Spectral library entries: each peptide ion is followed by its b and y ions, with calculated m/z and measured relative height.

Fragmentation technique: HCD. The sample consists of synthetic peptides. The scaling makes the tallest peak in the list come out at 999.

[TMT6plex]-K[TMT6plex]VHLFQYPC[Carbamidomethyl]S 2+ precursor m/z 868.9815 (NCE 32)
m/z:606.387 h:999 ion:b6++, m/z:363.133 h:639 ion:y3+, m/z:542.358 h:480 ion:b5++, m/z:687.919 h:390 ion:b7++, m/z:266.081 h:170 ion:y2+
m/z:823.555 h:160 ion:b3+, m/z:587.428 h:150 ion:b1+, m/z:1211.766 h:150 ion:b6+, m/z:526.197 h:130 ion:y4+, m/z:686.497 h:100 ion:b2+
m/z:936.639 h:100 ion:b4+, m/z:1083.708 h:80 ion:b5+, m/z:1374.830 h:80 ion:b7+, m/z:816.460 h:40 ion:b9++, m/z:736.445 h:20 ion:b8++

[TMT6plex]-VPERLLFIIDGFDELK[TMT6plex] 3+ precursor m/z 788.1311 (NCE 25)
m/z:713.437 h:999 ion:b10++, m/z:937.519 h:619 ion:y6+, m/z:1017.577 h:310 ion:y15++, m/z:872.995 h:300 ion:b13++, m/z:618.402 h:190 ion:y3+
m/z:329.239 h:170 ion:b1+, m/z:376.276 h:150 ion:y1+, m/z:655.924 h:140 ion:b9++, m/z:815.482 h:120 ion:b12++, m/z:733.429 h:110 ion:y4+
m/z:994.059 h:100 ion:b15++, m/z:1052.546 h:100 ion:y7+, m/z:489.360 h:90 ion:y2+, m/z:599.381 h:70 ion:b8++, m/z:741.948 h:60 ion:b11++
m/z:1165.630 h:50 ion:y8+, m/z:904.530 h:40 ion:y13++, m/z:469.305 h:20 ion:b6++, m/z:542.839 h:20 ion:b7++, m/z:555.334 h:20 ion:b3+
m/z:880.498 h:20 ion:y5+, m/z:1197.756 h:10 ion:b8+, m/z:1278.714 h:10 ion:y9+

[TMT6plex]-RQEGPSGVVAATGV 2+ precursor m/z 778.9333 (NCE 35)
m/z:605.841 h:999 ion:b10++, m/z:570.322 h:789 ion:b9++, m/z:641.359 h:559 ion:b11++, m/z:520.788 h:549 ion:b8++, m/z:691.883 h:190 ion:b12++
m/z:471.254 h:170 ion:b7++, m/z:1040.569 h:150 ion:b8+, m/z:276.155 h:130 ion:y3+, m/z:1139.637 h:120 ion:b9+, m/z:175.108 h:110 ion:y2+
m/z:720.394 h:110 ion:b13++, m/z:1210.674 h:100 ion:b10+, m/z:1281.711 h:90 ion:b11+, m/z:643.372 h:80 ion:b3+, m/z:941.500 h:60 ion:b7+
m/z:118.086 h:30 ion:y1+, m/z:386.271 h:30 ion:b1+, m/z:347.193 h:20 ion:y4+, m/z:514.330 h:20 ion:b2+, m/z:700.394 h:20 ion:b4+
m/z:418.230 h:10 ion:y5+, m/z:884.479 h:10 ion:b6+

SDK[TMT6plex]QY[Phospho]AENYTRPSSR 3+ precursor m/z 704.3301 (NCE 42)
m/z:446.236 h:999 ion:y4+, m/z:175.119 h:799 ion:y1+, m/z:560.324 h:380 ion:b3+, m/z:490.749 h:370 ion:y8++, m/z:688.383 h:360 ion:b4+
m/z:203.066 h:180 ion:b2+, m/z:433.728 h:170 ion:y7++, m/z:590.789 h:160 ion:y10++, m/z:280.666 h:120 ion:b3++, m/z:262.151 h:100 ion:y2+
m/z:931.412 h:90 ion:b5+, m/z:833.377 h:80 ion:b11++, m/z:352.196 h:70 ion:y6++

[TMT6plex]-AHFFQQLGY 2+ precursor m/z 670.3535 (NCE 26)
m/z:494.764 h:999 ion:b6++, m/z:551.306 h:320 ion:b7++, m/z:430.734 h:240 ion:b5++, m/z:579.817 h:210 ion:b8++, m/z:860.462 h:210 ion:b5+
m/z:732.403 h:160 ion:b4+, m/z:988.520 h:130 ion:b6+, m/z:585.335 h:80 ion:b3+, m/z:438.266 h:50 ion:b2+, m/z:239.103 h:40 ion:y2+
m/z:352.187 h:40 ion:y3+, m/z:182.081 h:30 ion:y1+, m/z:366.705 h:30 ion:b4++, m/z:480.245 h:30 ion:y4+, m/z:301.207 h:20 ion:b1+
m/z:608.304 h:10 ion:y5+, m/z:1101.604 h:10 ion:b7+, m/z:1158.626 h:10 ion:b8+

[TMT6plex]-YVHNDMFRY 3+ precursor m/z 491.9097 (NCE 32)
m/z:492.302 h:999 ion:b2+, m/z:845.361 h:490 ion:y6+, m/z:393.234 h:370 ion:b1+, m/z:731.318 h:310 ion:y5+, m/z:616.291 h:290 ion:y4+
m/z:429.719 h:250 ion:b5++, m/z:315.184 h:220 ion:b3++, m/z:485.251 h:150 ion:y3+, m/z:372.206 h:140 ion:b4++, m/z:629.361 h:120 ion:b3+
m/z:491.714 h:50 ion:y7++, m/z:495.239 h:40 ion:b6++, m/z:182.081 h:30 ion:y1+, m/z:338.182 h:30 ion:y2+, m/z:982.420 h:30 ion:y7+
m/z:541.248 h:10 ion:y8++, m/z:858.431 h:10 ion:b5+

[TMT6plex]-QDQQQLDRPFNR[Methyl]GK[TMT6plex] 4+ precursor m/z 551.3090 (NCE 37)
m/z:473.256 h:999 ion:b2+, m/z:577.327 h:769 ion:y12+++, m/z:373.231 h:759 ion:y7+++, m/z:481.293 h:739 ion:y6++, m/z:601.314 h:589 ion:b3+
m/z:615.669 h:549 ion:y13+++, m/z:433.297 h:480 ion:y2+, m/z:729.373 h:330 ion:b4+, m/z:559.343 h:310 ion:y7++, m/z:358.229 h:220 ion:b1+
m/z:1085.542 h:200 ion:b7+, m/z:857.431 h:180 ion:b5+, m/z:621.325 h:160 ion:b8++, m/z:800.407 h:140 ion:b11++, m/z:359.232 h:120 ion:y4++
m/z:590.646 h:110 ion:b12+++, m/z:376.276 h:90 ion:y1+, m/z:534.641 h:70 ion:y11+++, m/z:120.081 h:60 ion:immonium F, m/z:321.198 h:60 ion:y6+++
m/z:302.211 h:40 ion:y3++, m/z:432.766 h:40 ion:y5++, m/z:449.268 h:40 ion:y9+++

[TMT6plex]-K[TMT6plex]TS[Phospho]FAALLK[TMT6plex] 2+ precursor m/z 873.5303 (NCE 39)
m/z:376.276 h:999 ion:y1+, m/z:587.428 h:669 ion:b1+, m/z:489.360 h:490 ion:y2+, m/z:602.444 h:260 ion:y3+, m/z:673.481 h:230 ion:y4+
m/z:688.476 h:160 ion:b2+, m/z:891.586 h:160 ion:y6+, m/z:744.518 h:150 ion:y5+, m/z:855.474 h:140 ion:b3+, m/z:572.812 h:40 ion:b6++

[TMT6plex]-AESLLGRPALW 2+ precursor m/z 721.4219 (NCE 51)
m/z:517.282 h:999 ion:b3+, m/z:630.366 h:709 ion:b4+, m/z:430.250 h:549 ion:b2+, m/z:301.207 h:290 ion:b1+, m/z:205.097 h:240 ion:y1+
m/z:743.450 h:180 ion:b5+, m/z:318.181 h:120 ion:y2+, m/z:800.472 h:120 ion:b6+, m/z:486.271 h:60 ion:y4+, m/z:699.394 h:50 ion:y6+
m/z:478.790 h:30 ion:b7++, m/z:1012.594 h:30 ion:y9+, m/z:642.372 h:20 ion:y5+, m/z:812.478 h:20 ion:y7+, m/z:1053.625 h:20 ion:b8+